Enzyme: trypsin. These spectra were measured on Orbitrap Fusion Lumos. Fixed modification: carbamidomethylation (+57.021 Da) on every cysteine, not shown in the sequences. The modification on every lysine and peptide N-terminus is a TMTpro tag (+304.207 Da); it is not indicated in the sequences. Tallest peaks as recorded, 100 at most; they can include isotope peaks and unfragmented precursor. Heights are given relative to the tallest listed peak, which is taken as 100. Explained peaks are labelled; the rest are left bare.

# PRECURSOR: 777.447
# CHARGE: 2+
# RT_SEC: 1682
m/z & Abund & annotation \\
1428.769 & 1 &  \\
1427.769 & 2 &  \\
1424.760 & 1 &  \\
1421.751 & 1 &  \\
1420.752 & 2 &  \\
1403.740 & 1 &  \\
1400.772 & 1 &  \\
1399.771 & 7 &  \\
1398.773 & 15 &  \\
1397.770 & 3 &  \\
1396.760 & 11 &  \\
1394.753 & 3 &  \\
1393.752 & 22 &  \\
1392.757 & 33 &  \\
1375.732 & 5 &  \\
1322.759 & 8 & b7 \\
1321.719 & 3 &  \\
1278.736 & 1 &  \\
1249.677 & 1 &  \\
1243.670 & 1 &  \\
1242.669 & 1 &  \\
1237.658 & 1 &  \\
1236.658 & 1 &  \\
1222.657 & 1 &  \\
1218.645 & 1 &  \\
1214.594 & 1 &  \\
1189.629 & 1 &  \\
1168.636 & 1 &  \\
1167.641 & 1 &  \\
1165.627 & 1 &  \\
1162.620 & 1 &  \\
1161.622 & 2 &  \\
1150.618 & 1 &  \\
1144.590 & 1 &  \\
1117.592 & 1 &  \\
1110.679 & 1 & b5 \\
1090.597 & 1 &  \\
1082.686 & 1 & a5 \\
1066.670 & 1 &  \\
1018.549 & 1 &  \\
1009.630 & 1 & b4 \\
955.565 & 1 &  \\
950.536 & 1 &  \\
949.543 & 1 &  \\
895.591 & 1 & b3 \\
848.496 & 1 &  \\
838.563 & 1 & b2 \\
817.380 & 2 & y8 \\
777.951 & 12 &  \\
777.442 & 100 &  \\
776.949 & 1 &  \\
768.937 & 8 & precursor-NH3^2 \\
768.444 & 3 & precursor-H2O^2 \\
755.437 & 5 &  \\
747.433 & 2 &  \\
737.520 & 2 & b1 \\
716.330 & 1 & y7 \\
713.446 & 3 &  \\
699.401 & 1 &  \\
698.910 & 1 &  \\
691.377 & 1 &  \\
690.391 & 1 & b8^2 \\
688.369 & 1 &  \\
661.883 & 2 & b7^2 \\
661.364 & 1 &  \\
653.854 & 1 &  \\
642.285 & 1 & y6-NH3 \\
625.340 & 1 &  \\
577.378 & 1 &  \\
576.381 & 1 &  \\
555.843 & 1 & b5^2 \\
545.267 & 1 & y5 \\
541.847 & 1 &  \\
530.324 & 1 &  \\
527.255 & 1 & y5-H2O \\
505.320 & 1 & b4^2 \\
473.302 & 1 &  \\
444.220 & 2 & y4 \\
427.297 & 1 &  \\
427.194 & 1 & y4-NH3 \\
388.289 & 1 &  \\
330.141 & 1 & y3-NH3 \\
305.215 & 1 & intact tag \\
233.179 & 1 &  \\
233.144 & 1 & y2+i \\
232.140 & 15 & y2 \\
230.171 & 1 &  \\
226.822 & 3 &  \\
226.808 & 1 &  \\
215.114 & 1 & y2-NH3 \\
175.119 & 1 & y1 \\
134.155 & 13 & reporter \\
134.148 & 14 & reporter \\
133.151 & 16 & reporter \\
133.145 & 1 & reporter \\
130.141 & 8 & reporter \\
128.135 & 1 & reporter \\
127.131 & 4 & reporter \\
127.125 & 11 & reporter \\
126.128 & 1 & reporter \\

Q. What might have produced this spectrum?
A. KTGNTPDGR
Confidence: 99%

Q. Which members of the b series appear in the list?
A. b1, b2, b3, b4, b5, b7 and b8.

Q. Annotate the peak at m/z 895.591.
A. At m/z 895.591: b3, corresponding to the first 3 residues (KTG), charge 1+.